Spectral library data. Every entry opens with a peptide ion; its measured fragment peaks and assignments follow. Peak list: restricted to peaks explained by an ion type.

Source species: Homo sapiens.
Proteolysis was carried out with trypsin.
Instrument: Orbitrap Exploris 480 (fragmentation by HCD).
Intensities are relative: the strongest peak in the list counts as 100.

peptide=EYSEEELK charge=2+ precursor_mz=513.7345
129.1023 39 y1-H2O
130.0863 24 y1-NH3
136.0757 100 Y immonium
147.1128 47 y1
189.0870 18 int SE-CO
217.0820 31 int SE
259.0924 19 int EE
260.1968 45 y2
265.1183 65 a2
346.1248 15 int SEE
362.1348 14 b3-H2O
371.2289 16 y3-H2O
389.2389 12 y3
475.1670 23 int SEEE
500.2714 17 y4-H2O
518.2819 44 y4
629.3140 17 y5-H2O
647.3250 28 y5
716.3462 9 y6-H2O
734.3572 96 y6
897.4199 5 y7
Estimated probability: 99%

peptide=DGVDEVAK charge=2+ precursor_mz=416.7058
129.1022 50 y1-H2O
145.0608 21 a2
147.1127 27 y1
173.0557 23 b2
218.1498 50 y2
245.0762 28 int DE
317.2182 16 y3
344.1451 26 int VDE
446.2617 15 y4
543.2781 5 y5-H2O
561.2879 100 y5
660.3558 17 y6
717.3801 7 y7
Estimated probability: 99%

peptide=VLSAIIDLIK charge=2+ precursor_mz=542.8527
147.1127 12 y1
185.1647 100 a2
201.1232 5 int LS
213.1596 31 b2
229.1177 4 int ID
254.1501 4 int LSA-H2O
260.1966 7 y2
272.1602 15 int LSA
342.2023 17 int IID
353.2179 4 b4-H2O
373.2812 11 y3
385.2442 7 int LSAI
413.2389 6 int AIID
455.2864 6 int IIDL
488.3081 13 y4
601.3918 16 y5
714.4764 14 y6
785.5121 12 y7
872.5451 63 y8
985.6328 7 y9
Estimated probability: 99%

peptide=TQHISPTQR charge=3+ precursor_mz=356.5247
175.1191 52 y1
251.1429 29 y4 2+
367.1721 78 b3
404.2256 63 y3
466.2417 16 int QHIS
483.2653 28 y4-H2O
501.2780 100 y4
567.2883 14 b5
570.2993 18 y5-H2O
588.3069 31 y5
683.3840 15 y6-H2O
701.3917 11 y6
Estimated probability: 99%

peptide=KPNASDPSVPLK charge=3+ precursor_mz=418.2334
129.1021 100 y1-H2O
130.0861 48 y1-NH3
147.1128 96 y1
183.1496 27 int PL-CO
211.1442 17 int PL
260.1971 13 y2
320.7050 18 y6 2+
357.2494 80 y3
456.3176 15 y4
543.3524 23 y5
595.2859 10 b6-H2O
613.2935 62 b6
640.4056 18 y6
779.3733 12 b8-H2O
Estimated probability: 99%

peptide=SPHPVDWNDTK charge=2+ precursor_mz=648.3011
129.1023 19 y1-H2O
130.0863 10 y1-NH3
147.1128 19 y1
157.0971 14 a2
230.1497 7 y2-H2O
235.1189 29 int PH
248.1604 46 y2
302.1137 3 int DW
304.1403 37 b3-H2O
312.1554 10 int PVD
322.1509 36 b3
363.1871 5 y3
449.2141 6 int HPVD
477.2302 9 y4
487.7322 16 y8 2+
498.2344 3 int PVDW
531.1833 3 int DWND
547.2567 28 y9-H2O 2+
556.2617 38 y9 2+
612.2786 3 int PVDWN
633.2980 3 b6
663.3098 19 y5
727.3048 18 int PVDWND
778.3369 19 y6
877.4049 15 y7
956.4479 7 y8-H2O
957.4354 8 y8-NH3
974.4578 100 y8
1048.4486 6 b9
1093.5057 6 y9-H2O
1111.5167 9 y9
Estimated probability: 99%